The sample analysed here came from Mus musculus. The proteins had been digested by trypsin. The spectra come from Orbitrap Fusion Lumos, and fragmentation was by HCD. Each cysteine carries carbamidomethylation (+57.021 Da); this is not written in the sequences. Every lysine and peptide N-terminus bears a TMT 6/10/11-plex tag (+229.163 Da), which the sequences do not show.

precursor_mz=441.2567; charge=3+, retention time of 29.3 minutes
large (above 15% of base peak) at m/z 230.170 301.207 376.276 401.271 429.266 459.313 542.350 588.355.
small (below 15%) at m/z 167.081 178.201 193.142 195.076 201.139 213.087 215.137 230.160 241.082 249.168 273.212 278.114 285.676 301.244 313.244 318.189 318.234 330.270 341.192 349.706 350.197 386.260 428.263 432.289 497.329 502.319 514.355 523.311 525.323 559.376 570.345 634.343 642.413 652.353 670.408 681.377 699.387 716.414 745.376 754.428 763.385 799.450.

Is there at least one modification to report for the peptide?
Yes - oxidation on M6.

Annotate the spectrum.
y_1 = 376.276; y_2 = 523.311; y_3 = 652.353; y_6 3+ = 341.192; b_1 = 301.207; b_2 = 429.266; b_3 = 542.350; b_4 = 670.408; b_5 = 799.450; y_2-CH4SO = 459.313; y_3-CH4SO = 588.355; y_3-H2O = 634.343; y_4-CH4SO = 716.414; y_4-NH3 = 763.385; b_3-NH3 = 525.323; a_1 = 273.212; a_2 = 401.271; a_3 = 514.355; a_4 = 642.413; intact tag = 230.170

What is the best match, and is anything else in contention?
AQIQEM[Oxidation]K (confidence 0.90) / AQLQEM[Oxidation]K (confidence 0.10)